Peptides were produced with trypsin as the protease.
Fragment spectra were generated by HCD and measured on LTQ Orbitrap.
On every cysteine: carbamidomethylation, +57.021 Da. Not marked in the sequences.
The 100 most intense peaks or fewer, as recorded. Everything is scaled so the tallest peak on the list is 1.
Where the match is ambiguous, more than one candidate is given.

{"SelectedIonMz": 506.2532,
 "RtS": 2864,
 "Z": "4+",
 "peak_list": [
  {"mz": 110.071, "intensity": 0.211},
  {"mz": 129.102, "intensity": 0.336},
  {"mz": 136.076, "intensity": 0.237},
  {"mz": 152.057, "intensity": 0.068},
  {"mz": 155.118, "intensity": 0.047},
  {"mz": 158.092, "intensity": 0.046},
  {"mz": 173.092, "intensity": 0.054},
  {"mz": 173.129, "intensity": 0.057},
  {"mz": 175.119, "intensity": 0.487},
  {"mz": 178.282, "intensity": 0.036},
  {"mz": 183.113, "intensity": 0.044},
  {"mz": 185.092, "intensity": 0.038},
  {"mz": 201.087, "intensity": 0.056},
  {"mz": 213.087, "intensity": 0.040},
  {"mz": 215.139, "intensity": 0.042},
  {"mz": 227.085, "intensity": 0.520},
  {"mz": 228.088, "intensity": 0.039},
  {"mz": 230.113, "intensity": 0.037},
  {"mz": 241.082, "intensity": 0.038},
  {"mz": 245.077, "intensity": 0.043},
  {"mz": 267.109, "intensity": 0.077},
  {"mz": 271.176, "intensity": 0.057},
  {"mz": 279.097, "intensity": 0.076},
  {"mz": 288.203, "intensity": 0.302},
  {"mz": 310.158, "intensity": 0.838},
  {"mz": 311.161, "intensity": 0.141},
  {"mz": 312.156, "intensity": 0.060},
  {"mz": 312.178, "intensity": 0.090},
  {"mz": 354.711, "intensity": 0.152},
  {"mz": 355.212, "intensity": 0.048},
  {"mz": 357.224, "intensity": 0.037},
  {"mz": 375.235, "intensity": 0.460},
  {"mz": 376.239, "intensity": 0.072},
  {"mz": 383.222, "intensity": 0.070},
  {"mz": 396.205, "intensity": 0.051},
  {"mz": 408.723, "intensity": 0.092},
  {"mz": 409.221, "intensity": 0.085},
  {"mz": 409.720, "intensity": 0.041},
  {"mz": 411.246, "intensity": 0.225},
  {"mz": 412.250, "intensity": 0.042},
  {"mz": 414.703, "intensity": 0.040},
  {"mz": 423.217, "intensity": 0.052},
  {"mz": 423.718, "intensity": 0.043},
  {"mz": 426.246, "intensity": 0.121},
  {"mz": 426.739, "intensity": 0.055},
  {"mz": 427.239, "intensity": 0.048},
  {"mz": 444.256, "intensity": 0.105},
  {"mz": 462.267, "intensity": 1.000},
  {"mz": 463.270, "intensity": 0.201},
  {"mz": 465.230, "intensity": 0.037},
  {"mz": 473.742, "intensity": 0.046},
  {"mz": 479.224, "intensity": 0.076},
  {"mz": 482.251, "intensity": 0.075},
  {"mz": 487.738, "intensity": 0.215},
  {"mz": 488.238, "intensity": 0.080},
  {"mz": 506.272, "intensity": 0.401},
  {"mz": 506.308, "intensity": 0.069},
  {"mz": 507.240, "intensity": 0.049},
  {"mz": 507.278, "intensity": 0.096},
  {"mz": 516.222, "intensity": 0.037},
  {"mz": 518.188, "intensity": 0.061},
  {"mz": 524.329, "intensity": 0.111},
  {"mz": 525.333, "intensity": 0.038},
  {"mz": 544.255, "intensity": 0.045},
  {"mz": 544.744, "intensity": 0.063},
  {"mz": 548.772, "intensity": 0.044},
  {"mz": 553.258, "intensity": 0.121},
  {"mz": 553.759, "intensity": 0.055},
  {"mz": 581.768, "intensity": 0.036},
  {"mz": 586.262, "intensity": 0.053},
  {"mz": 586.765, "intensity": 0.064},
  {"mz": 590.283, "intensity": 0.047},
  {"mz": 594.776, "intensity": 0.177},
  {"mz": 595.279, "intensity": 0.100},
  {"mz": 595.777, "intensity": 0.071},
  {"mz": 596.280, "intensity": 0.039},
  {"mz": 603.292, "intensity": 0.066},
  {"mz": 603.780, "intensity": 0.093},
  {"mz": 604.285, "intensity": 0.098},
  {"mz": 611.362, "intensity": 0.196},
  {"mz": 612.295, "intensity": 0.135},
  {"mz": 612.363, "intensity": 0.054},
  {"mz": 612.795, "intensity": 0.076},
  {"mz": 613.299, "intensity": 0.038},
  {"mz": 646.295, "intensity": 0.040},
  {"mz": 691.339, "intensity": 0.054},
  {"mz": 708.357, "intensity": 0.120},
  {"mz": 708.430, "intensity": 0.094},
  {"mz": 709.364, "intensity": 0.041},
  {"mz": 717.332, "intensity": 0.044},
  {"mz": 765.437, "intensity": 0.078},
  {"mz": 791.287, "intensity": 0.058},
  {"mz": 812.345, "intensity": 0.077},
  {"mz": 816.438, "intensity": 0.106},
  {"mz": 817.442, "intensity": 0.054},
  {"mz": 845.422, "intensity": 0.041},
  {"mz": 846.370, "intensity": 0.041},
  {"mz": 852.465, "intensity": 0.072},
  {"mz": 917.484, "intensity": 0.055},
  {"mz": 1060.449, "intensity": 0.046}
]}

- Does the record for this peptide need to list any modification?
  Yep: biotinylation on K11.

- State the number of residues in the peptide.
  It has 15 residues.

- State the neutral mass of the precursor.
  2020.984 Da; that is (m/z − 1.00728) times 4.

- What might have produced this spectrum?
  KAEIEHHEMTK(+226.08)SSLR (confidence 90%)

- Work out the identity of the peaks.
  Imm-H at 110.071; y1-NH3 at 158.092; int AE-CO at 173.092; y1 at 175.119; b2-NH3 at 183.113; int AE at 201.087; int EH at 267.109; y2-NH3 at 271.176; y2 at 288.203; b3-NH3 at 312.156; y3-H2O at 357.224; y3 at 375.235; y3 iso1 at 376.239; y5 2+ at 408.723; y5 2+ iso1 at 409.221; y5 2+ iso2 at 409.720; b7-NH3 2+ at 414.703; b7 2+ at 423.217; b7 2+ iso1 at 423.718; y4-H2O at 444.256; y4 at 462.267; y4 iso1 at 463.270; b8-NH3 2+ at 479.224; b8 2+ at 487.738; b8 2+ iso1 at 488.238; b9-H2O 2+ at 544.255; b9-NH3 2+ at 544.744; b9 2+ at 553.258; b9 2+ iso1 at 553.759; b10-H2O 2+ at 594.776; b10-H2O 2+ iso1 at 595.279; b10-H2O 2+ iso2 at 595.777; b10-H2O 2+ iso3 at 596.280; b10 2+ at 603.780; b10 2+ iso1 at 604.285; b6-NH3 at 691.339; y5 at 816.438; y5 iso1 at 817.442; b7 at 845.422; y6 at 917.484

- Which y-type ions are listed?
  y1, y2, y3, y4, y5 and y6.